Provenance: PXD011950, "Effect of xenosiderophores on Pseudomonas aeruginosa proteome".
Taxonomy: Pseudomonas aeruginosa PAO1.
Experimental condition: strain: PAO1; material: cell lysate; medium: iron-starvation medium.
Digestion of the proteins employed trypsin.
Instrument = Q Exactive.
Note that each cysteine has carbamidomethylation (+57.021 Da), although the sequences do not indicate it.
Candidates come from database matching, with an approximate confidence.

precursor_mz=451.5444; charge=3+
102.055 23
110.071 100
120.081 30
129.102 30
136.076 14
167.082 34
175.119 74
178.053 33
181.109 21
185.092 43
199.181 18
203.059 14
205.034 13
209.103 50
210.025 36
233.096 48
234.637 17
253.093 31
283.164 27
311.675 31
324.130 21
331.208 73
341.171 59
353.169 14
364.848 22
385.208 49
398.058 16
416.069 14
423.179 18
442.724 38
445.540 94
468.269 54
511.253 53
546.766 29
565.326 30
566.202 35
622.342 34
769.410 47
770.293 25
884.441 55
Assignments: {"a1": 102.055, "Imm-H": 110.071, "Imm-F": 120.081, "y1": 175.119, "internal-AH-CO": 181.109, "internal-AH": 209.103, "a2": 233.096, "y4^2": 234.637, "internal-HD": 253.093, "y5^2": 283.164, "y6^2": 311.675, "internal-AHD": 324.130, "y3": 331.208, "y9^3": 341.171, "y10^3": 364.848, "y7^2": 385.208, "y8^2": 442.724, "precursor-H2O^3": 445.540, "y4": 468.269, "y9^2": 511.253, "y10^2": 546.766, "y5": 565.326, "b5-H2O": 566.202, "y6": 622.342, "y7": 769.410, "b7-H2O": 770.293, "y8": 884.441}
Assignment: EMAHDFGPHGVR
Probability correct: 99%
Competing matches: none
Mods: none
Molecular formula: C58H85N19O17S
Calculated mass: 1351.6092 Da
Precursor mass error: +1.6 ppm
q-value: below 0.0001
Precursor neutral mass: 1351.611 Da
Residues the ladder does not order: E1-M2, G10-V11